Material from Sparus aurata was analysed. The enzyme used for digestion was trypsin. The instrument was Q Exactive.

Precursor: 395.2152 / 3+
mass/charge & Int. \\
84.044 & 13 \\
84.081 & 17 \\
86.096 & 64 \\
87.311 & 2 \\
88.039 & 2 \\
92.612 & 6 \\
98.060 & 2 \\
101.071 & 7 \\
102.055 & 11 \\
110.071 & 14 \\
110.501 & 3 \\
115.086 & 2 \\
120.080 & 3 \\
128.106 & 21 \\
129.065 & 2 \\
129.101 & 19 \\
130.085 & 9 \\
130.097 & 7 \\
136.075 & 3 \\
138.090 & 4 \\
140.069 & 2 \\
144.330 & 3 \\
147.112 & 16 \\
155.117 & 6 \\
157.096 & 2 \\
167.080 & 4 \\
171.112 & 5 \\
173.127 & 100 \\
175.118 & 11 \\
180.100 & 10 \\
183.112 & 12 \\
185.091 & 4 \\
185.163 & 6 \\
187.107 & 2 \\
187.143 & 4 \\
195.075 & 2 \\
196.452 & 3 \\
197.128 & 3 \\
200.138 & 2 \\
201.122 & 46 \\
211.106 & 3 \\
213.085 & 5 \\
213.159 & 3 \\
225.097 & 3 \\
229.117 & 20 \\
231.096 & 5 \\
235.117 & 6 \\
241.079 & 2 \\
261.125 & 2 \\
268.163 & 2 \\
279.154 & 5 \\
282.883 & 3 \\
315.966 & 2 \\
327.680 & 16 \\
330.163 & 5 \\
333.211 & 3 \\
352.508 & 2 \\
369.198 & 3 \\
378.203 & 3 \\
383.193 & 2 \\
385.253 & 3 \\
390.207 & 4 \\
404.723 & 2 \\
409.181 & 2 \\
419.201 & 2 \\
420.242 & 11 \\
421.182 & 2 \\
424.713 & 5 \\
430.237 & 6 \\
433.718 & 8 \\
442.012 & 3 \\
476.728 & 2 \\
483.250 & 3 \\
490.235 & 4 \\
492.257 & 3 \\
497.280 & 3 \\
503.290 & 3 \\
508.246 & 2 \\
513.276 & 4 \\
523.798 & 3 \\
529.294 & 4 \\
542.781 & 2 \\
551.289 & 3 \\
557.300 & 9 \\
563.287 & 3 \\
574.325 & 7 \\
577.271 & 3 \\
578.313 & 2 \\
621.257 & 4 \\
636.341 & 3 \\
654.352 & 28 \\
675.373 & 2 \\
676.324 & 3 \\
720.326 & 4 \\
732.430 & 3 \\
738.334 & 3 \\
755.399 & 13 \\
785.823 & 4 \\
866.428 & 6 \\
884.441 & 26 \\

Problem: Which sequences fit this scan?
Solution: VTVETPHSSVK
Estimated confidence: confident

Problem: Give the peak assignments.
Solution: 173.127 a2 | 201.122 b2 | 654.352 y6 | 884.441 y8 | 229.117 internal VE | 129.101 y1-H2O | 84.081 imm(K-NH3) | 327.680 y6^2 | 147.112 y1 | 110.071 imm(H) | 755.399 y7 | 84.044 imm(E-H2O) | 183.112 b2-H2O | 420.242 y4 | 102.055 imm(E) | 130.085 y1-NH3 | 557.300 y5 | 433.718 y8-H2O^2 | 866.428 y8-H2O | 235.117 internal PH | 279.154 y5^2 | 231.096 internal ET | 213.085 internal ET-H2O | 330.163 internal TVE | 369.198 y7-H2O^2 | 333.211 y3 | 483.250 y9-H2O^2 | 378.203 y7^2 | 492.257 y9^2 | 225.097 internal HS | 211.106 internal VE-H2O | 636.341 y6-H2O | 187.107 internal SV | 542.781 y10^2 | 508.246 internal PHSSV | 409.181 internal PHSS

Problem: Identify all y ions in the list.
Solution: y1, y3, y4, y5, y6, y7, y8, y9 and y10.